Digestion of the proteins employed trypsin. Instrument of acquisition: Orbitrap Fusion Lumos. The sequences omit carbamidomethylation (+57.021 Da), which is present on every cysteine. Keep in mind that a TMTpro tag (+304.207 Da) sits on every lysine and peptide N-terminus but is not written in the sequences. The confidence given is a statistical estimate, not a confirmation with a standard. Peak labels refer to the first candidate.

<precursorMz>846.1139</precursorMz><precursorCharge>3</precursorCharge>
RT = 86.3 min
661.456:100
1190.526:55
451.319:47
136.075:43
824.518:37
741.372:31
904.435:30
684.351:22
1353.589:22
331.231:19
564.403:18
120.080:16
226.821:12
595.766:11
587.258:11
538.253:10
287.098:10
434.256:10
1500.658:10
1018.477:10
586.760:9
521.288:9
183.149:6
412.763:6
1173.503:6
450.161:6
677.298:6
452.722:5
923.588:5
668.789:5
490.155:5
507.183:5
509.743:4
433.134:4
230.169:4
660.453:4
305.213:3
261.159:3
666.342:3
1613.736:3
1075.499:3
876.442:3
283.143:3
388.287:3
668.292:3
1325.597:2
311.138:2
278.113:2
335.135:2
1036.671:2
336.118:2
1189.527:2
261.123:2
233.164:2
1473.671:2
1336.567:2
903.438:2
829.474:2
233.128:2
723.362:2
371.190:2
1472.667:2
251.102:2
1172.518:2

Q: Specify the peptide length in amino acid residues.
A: The peptide has 16 residues.

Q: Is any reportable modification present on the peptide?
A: No.

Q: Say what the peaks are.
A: 661.456 -> y3 | 1190.526 -> b8 | 451.319 -> y1 | 136.075 -> imm(Y) | 824.518 -> y4 | 741.372 -> b4 | 904.435 -> b5 | 684.351 -> b3 | 1353.589 -> b9 | 331.231 -> y3^2+ | 564.403 -> y2 | 120.080 -> imm(F) | 287.098 -> int(NGD) | 434.256 -> b1 | 1500.658 -> b10 | 1018.477 -> b6 | 521.288 -> b2 | 412.763 -> y4^2+ | 1173.503 -> b8-NH3 | 450.161 -> int(YNGD) | 923.588 -> y5 | 305.213 -> tag ion | 261.159 -> int(FL) | 666.342 -> b3-H2O | 1613.736 -> b11 | 1075.499 -> b7 | 876.442 -> a5 | 283.143 -> int(YF-CO) | 1325.597 -> a9 | 311.138 -> int(YF) | 278.113 -> int(YN) | 335.135 -> int(GYN) | 1036.671 -> y6 | 336.118 -> int(GDY) | 261.123 -> int(YP) | 233.164 -> int(FL-CO) | 1473.671 -> a10 13C | 1336.567 -> b9-NH3 | 233.128 -> int(YP-CO) | 723.362 -> b4-H2O | 1472.667 -> a10 | 251.102 -> int(SY) | 1172.518 -> b8-H2O

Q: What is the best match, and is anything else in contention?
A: ESYGYNGDYFLVYPIK - almost certain

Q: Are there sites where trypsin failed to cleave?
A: Zero missed sites.

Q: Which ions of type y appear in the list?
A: y1, y2, y3, y4, y5 and y6.